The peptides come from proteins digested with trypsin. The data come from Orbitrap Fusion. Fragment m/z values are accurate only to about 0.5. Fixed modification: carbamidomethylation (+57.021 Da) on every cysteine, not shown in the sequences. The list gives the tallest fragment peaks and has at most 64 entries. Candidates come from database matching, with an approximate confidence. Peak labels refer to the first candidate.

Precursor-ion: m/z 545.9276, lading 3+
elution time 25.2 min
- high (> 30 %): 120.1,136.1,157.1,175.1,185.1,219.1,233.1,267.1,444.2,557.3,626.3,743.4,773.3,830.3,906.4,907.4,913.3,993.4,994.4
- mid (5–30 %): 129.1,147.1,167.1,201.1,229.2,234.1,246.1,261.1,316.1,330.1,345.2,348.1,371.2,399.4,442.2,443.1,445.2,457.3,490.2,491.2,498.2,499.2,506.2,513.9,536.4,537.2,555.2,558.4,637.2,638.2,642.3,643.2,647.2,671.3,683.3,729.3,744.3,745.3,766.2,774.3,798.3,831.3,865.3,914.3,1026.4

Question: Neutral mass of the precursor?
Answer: Evaluating 3 × (m/z − 1.00728) gives 1634.761 Da.

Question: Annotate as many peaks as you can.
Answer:
ion	m/z
Y immonium	136.1
y8	913.3
a2 or y7 3+	267.1
y1-H2O	129.1
y9	1026.4
y3	371.2
y7	798.3
y12 2+	671.3
y4	499.2
y1	147.1
y9 2+	513.9
y8 2+	457.3
y6	683.3
y8 isotope	914.3

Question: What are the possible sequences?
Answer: YMSDIIDDALQHSK - 99%

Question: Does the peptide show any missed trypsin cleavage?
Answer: Zero missed sites.